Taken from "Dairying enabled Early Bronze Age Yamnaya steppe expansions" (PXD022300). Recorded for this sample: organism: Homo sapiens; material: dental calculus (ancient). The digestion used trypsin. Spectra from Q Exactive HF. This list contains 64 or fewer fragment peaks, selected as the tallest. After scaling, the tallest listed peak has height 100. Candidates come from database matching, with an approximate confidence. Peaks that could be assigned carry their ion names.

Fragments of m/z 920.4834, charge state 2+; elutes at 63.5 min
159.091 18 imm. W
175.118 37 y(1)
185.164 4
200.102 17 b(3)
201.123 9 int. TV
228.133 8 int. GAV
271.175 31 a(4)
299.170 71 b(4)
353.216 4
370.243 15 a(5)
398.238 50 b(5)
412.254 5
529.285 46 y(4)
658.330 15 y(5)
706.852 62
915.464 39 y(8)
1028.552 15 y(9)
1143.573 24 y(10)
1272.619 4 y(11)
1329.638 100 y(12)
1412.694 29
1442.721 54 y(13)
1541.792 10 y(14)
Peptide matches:
- AGAVVIGEDLGTVEPWAR	0.99
Modifications: none
Calculated mass: 1838.9527 Da
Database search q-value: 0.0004
Precursor neutral mass: 1838.952 Da